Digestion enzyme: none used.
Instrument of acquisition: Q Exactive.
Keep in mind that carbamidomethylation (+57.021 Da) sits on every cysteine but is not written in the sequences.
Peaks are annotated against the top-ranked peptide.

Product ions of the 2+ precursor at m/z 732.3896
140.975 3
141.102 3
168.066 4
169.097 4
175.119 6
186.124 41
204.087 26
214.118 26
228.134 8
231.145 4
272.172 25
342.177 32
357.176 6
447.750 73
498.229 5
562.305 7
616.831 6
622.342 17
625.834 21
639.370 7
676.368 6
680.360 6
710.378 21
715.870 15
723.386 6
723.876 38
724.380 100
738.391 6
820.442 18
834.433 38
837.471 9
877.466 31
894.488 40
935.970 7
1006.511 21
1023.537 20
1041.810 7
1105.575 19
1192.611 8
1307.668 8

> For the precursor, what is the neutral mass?
The calculation (m/z − 1.00728) × 2 returns 1462.765 Da.

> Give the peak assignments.
447.75 y8²⁺
186.12 a2
894.49 y8
723.88 precursor-NH3²⁺
342.18 b3
877.47 y8-NH3
214.12 b2
272.17 y2
1006.51 y9-NH3
625.83 y11²⁺
1023.54 y9
1105.58 y10-NH3
820.44 y7-NH3
622.34 y5-NH3
837.47 y7
1192.61 b11
228.13 int. VQ
639.37 y5
175.12 y1
723.39 precursor-H2O²⁺
616.83 y11-H2O²⁺
357.18 int. QVE

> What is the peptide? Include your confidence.
#1 NVQVEGPTPNRPR (0.99)